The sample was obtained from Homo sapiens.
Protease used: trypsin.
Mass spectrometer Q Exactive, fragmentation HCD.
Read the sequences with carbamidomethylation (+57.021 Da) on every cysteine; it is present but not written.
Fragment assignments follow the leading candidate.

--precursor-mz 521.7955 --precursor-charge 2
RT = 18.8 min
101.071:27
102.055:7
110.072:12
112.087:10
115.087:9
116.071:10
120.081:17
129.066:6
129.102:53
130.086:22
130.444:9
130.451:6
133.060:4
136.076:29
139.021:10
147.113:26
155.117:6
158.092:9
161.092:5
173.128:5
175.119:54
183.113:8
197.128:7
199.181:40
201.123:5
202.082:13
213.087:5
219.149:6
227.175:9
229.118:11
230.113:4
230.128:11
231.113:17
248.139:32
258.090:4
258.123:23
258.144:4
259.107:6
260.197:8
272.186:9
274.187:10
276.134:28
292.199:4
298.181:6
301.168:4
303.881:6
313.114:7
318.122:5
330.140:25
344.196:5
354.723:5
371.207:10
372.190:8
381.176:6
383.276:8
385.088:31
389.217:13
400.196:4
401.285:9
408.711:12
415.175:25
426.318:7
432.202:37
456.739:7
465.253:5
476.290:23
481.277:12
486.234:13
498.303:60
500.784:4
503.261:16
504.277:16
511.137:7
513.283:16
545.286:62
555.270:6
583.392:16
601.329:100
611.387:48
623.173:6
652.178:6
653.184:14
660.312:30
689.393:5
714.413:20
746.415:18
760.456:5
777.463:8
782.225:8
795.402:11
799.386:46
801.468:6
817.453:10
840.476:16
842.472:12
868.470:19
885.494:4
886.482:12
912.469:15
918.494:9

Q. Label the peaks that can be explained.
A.
m/z 545.29: y(4)
m/z 498.30: b(4)
m/z 175.12: y(1)
m/z 611.39: b(5)
m/z 799.39: y(6)-NH3
m/z 199.18: a(2)
m/z 432.20: y(3)
m/z 660.31: y(5)
m/z 415.18: y(3)-NH3
m/z 868.47: b(7)
m/z 513.28: parent-NH3^2
m/z 583.39: a(5)
m/z 840.48: a(7)
m/z 912.47: y(7)-NH3
m/z 481.28: b(4)-NH3
m/z 408.71: y(6)^2
m/z 112.09: imm(R-NH3)
m/z 227.18: b(2)
m/z 158.09: y(1)-NH3
m/z 383.28: b(3)
m/z 456.74: y(7)-NH3^2
m/z 354.72: b(6)^2
m/z 465.25: y(7)^2
m/z 318.12: y(2)-NH3
m/z 400.20: y(6)-NH3^2

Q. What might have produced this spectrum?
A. LIRDIPCR
Estimated probability: 0.99
Further peaks fit a co-eluting peptide: SNQIPTEVR [z=2] - b(2) 202.08, y(2) 274.19, b(3) 330.14, y(4) 504.28, y(5) 601.33, y(6) 714.41, y(7) 842.47